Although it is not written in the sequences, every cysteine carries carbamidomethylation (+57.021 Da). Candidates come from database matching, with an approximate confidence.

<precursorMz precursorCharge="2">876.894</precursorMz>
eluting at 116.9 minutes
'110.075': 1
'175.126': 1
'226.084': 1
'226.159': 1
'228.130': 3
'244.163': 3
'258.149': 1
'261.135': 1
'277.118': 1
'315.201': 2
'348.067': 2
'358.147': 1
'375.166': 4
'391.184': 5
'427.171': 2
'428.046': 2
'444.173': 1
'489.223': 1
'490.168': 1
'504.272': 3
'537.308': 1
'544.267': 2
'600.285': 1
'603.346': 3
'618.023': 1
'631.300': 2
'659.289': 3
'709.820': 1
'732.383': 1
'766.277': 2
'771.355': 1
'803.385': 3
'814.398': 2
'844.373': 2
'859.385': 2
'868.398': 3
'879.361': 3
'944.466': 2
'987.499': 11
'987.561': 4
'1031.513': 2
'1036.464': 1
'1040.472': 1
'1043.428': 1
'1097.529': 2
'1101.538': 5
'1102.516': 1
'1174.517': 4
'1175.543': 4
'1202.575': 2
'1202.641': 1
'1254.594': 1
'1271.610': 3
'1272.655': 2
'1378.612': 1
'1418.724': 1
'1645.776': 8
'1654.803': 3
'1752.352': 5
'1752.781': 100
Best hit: NLM(+31.99)CTNPSAEVIDEK
Estimated probability: 90%
Chemical formula: C70H117N19O29S2
Cleavages seen: 8 of 14
Observed mass: 1751.773 Da
Order not fixed by the main ion series: N1-L2, M3-C4, P7-A9, D13-K15
Peak identities: {"391.184": "y3", "504.272": "y4", "603.346": "y5", "732.383": "y6", "987.499": "y9", "1101.538": "y10", "1202.575": "y11", "228.130": "b2", "766.277": "b6", "258.149": "y2-H2O", "1752.781": "precursor"}

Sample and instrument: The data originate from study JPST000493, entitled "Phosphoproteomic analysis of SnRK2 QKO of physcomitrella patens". Sample conditions: organism: Physcomitrella patens. Protease: trypsin. Source instrument: TripleTOF 5600.